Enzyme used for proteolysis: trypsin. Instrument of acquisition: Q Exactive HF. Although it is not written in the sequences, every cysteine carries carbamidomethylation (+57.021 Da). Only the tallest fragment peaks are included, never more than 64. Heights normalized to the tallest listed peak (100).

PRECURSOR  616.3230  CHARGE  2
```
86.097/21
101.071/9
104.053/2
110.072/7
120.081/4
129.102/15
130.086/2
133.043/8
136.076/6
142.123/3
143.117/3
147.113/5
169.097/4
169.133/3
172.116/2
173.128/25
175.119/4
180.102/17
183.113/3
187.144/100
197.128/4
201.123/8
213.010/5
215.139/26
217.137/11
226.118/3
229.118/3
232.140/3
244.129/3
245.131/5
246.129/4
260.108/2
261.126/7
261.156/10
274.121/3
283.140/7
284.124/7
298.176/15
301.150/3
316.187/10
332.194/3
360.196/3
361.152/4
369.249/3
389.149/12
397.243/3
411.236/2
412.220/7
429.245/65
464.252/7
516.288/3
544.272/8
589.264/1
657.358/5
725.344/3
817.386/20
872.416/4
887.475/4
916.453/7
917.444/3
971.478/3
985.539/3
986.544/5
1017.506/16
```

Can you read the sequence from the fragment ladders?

Precursor m/z 616.3230 at 2+ works out to 1230.631 Da neutral mass.

Here is the y series, read from the C-terminus and starting from water plus a proton (19.018):
y1 147.113: +128.095 = K
y2 261.156: +114.043 = N
y3 332.194: +71.038 = A
y4 429.245: +97.051 = P
y5 544.272: +115.027 = D
y6 657.358: +113.086 = L/I
y7 817.386: +160.028 = C(+57.02)
y8 916.453: +99.067 = V
y9 1017.506: +101.053 = T
Last y ion to MH+: 214.13 = tentatively L/I + T, order unknown

The b series goes from the N-terminus, and its starting value is a proton (1.007):
b2 215.139: +214.132 = tentatively L/I + T, order unknown
b3 316.187: +101.048 = T
b ion 971.478: +655.291 = an open gap
Spacing between the final b ion and MH+ minus water: 242.15 = tentatively K + N, order unknown

So far the sequence reads <214.132>TVCLDPANK, with masses in place of the unread parts. Mass does not tell L from I, so L stands for either.

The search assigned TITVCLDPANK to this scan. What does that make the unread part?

Gap 214.132 -> TI (214.132)
Calculated mass 1230.628 Da; observed 1230.631 Da.

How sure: high, 99%
Marked peaks: 187.14 = a2, 429.25 = y4, 215.14 = b2, 173.13 = internal-TV-CO, 86.10 = imm L/I, 817.39 = y7, 1017.51 = y9, 298.18 = b3-H2O, 129.10 = y1-H2O, 389.15 = internal-CLD, 261.16 = y2, 316.19 = b3, 544.27 = y5, 201.12 = internal-TV, 133.04 = imm C(cam), 916.45 = y8, 412.22 = y4-NH3, 283.14 = internal-PAN, 284.12 = internal-DPA, 147.11 = y1, 657.36 = y6, 169.10 = internal-PA, 246.13 = internal-CL-CO, 197.13 = b2-H2O, 361.15 = internal-TVC, 183.11 = internal-TV-H2O, 274.12 = internal-CL, 244.13 = y2-NH3, 332.19 = y3, 397.24 = b4-H2O, 229.12 = internal-LD, 971.48 = b9, 411.24 = y4-H2O, 130.09 = y1-NH3, 260.11 = internal-VC